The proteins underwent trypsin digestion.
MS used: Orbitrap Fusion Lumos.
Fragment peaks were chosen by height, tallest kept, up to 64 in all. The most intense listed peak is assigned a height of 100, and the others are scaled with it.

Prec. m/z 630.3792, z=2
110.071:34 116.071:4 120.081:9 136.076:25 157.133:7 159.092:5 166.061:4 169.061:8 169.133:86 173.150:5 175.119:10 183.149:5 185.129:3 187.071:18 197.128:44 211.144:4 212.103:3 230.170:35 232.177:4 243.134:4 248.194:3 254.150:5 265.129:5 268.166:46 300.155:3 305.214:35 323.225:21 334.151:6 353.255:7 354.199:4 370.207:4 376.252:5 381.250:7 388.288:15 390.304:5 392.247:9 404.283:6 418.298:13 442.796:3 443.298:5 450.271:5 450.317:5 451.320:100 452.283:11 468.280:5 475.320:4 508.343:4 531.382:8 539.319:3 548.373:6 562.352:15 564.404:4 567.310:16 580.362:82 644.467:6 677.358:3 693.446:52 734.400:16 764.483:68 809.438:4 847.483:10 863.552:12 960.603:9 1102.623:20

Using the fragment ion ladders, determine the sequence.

The precursor appears at m/z 630.3792 with charge 2+; its neutral mass is 1258.744 Da.

In the y series, reading runs from the C-terminus and begins at water plus a proton (19.018):
y1 451.320: +432.302 = K(+304.21)
y2 580.362: +129.042 = E
y3 693.446: +113.084 = L/I
y4 764.483: +71.037 = A
y5 863.552: +99.069 = V
y6 960.603: +97.051 = P
How far from the last y ion to MH+? 299.15 = tentatively L/I + W, order unknown

b ladder as read from the N-terminus, with a proton (1.007) as the base:
b? 187.071: +186.064 = tentatively W, or A + D, or E + G, order unknown
b? 300.155: +113.084 = L/I
b? 567.310: +267.155 = residues left unassigned
b? 809.438: +242.128 = tentatively E + L/I, order unknown
End of the b ladder to MH+ - H2O: 432.30 = K(+304.21)

From these steps alone: [gap 186.064]LPVALEK(+304.21). Any L could be I.

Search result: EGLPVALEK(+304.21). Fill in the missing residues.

186.064 = EG (calculated 186.064)
Whole peptide: calculated 1258.746 Da, measured 1258.744.

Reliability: 0.99
What each peak is: {"169.061": "b2-H2O", "187.071": "b2", "268.166": "internal GLP", "300.155": "b3", "305.214": "intact tag", "381.250": "internal LPVA", "451.320": "y1", "539.319": "a6", "562.352": "y2-H2O", "567.310": "b6", "580.362": "y2", "693.446": "y3", "764.483": "y4", "809.438": "b8", "863.552": "y5", "960.603": "y6"}